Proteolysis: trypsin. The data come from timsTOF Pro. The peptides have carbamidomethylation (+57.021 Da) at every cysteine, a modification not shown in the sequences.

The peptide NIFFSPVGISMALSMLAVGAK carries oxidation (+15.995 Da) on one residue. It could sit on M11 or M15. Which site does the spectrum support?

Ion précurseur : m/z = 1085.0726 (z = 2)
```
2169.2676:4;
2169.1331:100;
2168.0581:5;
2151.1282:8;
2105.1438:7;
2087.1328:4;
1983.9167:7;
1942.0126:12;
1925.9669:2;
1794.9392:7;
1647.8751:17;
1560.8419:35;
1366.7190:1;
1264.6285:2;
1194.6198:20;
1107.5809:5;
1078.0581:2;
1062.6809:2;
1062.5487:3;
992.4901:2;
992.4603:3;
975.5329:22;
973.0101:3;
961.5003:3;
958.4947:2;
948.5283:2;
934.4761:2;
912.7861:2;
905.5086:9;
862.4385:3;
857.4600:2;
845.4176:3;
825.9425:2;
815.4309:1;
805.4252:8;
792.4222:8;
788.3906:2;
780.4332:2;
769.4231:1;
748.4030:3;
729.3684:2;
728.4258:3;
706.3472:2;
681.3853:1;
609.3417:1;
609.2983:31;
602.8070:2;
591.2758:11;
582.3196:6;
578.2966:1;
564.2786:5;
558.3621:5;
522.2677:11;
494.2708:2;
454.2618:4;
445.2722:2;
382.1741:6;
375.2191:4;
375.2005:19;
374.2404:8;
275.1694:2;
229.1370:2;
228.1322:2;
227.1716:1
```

M15 fits y8 at 792.4222, y9 at 905.5086 and b12 at 1264.6285; the alternative, M11, fails to. The modification is placed on M15, which gives NIFFSPVGISMALSM[Oxidation]LAVGAK.

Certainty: confident
What each peak is:
b2 228.1322
y3 275.1694
y4 374.2404
b3 375.2005
internal FFS 382.1741
y5 445.2722
internal PVGIS 454.2618
a4 494.2708
b4 522.2677
y6 558.3621
b5 609.2983
b6 706.3472
y8-CH4SO 728.4258
b7-NH3 788.3906
y8 792.4222
b7 805.4252
y17-H2O^2 815.4309
b8-NH3 845.4176
b8 862.4385
y9 905.5086
b9-NH3 958.4947
b9 975.5329
b10 1062.5487
y11 1107.5809
y12 1194.6198
b12 1264.6285
y16 1560.8419
y17 1647.8751
y18 1794.9392
y19 1942.0126
precursor 2169.1331